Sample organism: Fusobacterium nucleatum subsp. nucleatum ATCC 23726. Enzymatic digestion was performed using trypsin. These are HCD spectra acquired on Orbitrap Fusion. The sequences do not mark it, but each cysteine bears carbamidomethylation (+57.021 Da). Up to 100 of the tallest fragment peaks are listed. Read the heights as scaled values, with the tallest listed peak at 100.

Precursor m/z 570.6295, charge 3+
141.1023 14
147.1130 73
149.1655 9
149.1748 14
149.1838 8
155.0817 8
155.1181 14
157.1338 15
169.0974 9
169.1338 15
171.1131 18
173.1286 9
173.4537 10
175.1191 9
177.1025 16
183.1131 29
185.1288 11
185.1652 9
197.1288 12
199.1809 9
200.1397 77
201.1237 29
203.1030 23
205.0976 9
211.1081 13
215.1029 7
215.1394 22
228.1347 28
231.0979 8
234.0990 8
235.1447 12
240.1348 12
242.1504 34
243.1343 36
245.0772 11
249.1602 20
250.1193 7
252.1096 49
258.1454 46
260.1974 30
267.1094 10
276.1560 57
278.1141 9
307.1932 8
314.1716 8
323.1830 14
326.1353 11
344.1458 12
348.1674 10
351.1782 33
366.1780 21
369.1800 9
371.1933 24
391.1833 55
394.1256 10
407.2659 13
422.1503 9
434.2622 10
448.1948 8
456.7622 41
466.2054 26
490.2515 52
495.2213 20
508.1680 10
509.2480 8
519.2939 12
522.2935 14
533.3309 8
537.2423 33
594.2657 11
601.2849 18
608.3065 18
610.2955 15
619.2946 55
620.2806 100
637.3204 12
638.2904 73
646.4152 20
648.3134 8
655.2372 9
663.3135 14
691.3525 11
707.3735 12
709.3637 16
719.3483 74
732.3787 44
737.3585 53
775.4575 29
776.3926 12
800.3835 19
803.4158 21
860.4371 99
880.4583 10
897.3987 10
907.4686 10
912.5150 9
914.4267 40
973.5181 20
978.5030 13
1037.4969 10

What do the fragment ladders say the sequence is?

The precursor at m/z 570.6295 with charge 3+ has a neutral mass of 1708.867 Da.

y series, C-terminal residue first, counted from water plus a proton (19.018):
y1 147.1130: +128.0952 = K
y2 276.1560: +129.0430 = E
y3 391.1833: +115.0273 = D
y4 490.2515: +99.0682 = V
y5 619.2946: +129.0431 = E
y6 732.3787: +113.0841 = L/I
y7 803.4158: +71.0371 = A
y8 860.4371: +57.0213 = G
y9 973.5181: +113.0810 = L/I
Delta (MH+ - last y): 736.36 = an open gap

b series, reading in from the N-terminus, initial value a proton (1.007):
b 252.1096: +251.1023 = perhaps H + N (order unknown)
b 351.1782: +99.0686 = V
b 466.2054: +115.0272 = D
b 537.2423: +71.0369 = A
b 638.2904: +101.0481 = T
b 737.3585: +99.0681 = V
b 907.4686: +170.1101 = perhaps A + V, or G + L/I (order unknown)
b 978.5030: +71.0344 = A

From these steps alone: <251.1023>VDATVLGALEVDEK. Mass does not tell L from I, so L stands for either.

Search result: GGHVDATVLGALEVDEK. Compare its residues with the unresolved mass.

251.1023: GGH, 251.102 by calculation
Its calculated mass is 1708.863 Da, and the precursor gives 1708.867.

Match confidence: high
Annotated peaks: y1 = 147.1130; AL-CO internal = 157.1338; LG internal = 171.1131; TV-CO internal = 173.1286; TV-H2O internal = 183.1131; AL internal = 185.1288; TV internal = 201.1237; VD internal = 215.1029; LE-CO internal = 215.1394; b3-H2O = 234.0990; LGA internal = 242.1504; LE internal = 243.1343; DE internal = 245.0772; b3 = 252.1096; y2-H2O = 258.1454; y2 = 276.1560; ALE internal = 314.1716; a4 = 323.1830; EVD-H2O internal = 326.1353; EVD internal = 344.1458; b4 = 351.1782; b8++ = 369.1800; GALE internal = 371.1933; y3 = 391.1833; b5-H2O = 448.1948; b5 = 466.2054; y4 = 490.2515; a6 = 509.2480; b6 = 537.2423; y5-H2O = 601.2849; a7 = 610.2955; y5 = 619.2946; b7-H2O = 620.2806; b7 = 638.2904; a8 = 709.3637; b8-H2O = 719.3483; y6 = 732.3787; b8 = 737.3585; y7 = 803.4158; y8 = 860.4371; b10 = 907.4686; y9 = 973.5181; b11 = 978.5030
Further peaks fit a co-eluting peptide: NLNYDDFIK [z=2] - b2 = 228.1347; y2 = 260.1974; y3 = 407.2659; y4 = 522.2935; y5 = 637.3204; y6 = 800.3835; y7 = 914.4267